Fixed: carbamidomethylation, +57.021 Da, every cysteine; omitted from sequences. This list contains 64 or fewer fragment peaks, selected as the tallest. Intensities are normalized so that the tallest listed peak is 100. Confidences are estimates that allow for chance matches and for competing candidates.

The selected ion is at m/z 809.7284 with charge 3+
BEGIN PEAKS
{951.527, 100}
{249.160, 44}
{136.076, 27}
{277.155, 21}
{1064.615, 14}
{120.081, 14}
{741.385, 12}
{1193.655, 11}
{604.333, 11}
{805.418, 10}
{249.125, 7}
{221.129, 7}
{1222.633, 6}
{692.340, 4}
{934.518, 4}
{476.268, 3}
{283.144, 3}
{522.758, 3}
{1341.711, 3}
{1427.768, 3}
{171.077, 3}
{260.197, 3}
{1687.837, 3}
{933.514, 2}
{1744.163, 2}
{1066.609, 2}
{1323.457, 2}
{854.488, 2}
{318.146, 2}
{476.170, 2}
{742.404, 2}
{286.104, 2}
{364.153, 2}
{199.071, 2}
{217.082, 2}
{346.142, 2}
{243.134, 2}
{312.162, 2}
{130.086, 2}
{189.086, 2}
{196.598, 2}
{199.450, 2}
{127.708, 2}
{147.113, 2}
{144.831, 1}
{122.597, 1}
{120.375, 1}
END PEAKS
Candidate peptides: {"LYFTSESGDSFEIPIHTNELK": "99%"}
PTMs: none
Theoretical neutral mass: 2426.1642 Da
Bond coverage: 10 of 20
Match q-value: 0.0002
Species: Trichoplusia ni
Measured neutral mass: 2426.163 Da
Residues the ladder does not order: L1-Y2, F3-D9, S10-F11, T17-E19
Fragment assignments: 120.081 F immonium, 130.086 y1-17, 136.076 Y immonium, 147.113 y1, 171.077 internal TS-18, 189.086 internal TS, 199.071 internal SE-18, 217.082 internal SE, 221.129 internal FT-28, 243.134 internal EI, 249.125 internal FT, 249.160 a2, 260.197 y2, 277.155 b2, 346.142 internal SFE-18, 364.153 internal SFE, 476.268 y8^2, 604.333 y5, 692.340 internal PIHTNE, 741.385 y6, 854.488 y7, 933.514 y8-18, 951.527 y8, 1064.615 y9, 1193.655 y10, 1427.768 y12

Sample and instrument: Species listed for the study: Spodoptera frugiperda and Trichoplusia ni. Experimental condition: strain: High Five; material: cells; extract: tryptic peptides, high pH reversed-phase prefractionated; method: MaxQuant Andromeda peak list, HCD FTMS. Proteins were digested with trypsin. These are deconvoluted peaks, so an ion of higher charge, the precursor included, can appear at its 1+ m/z.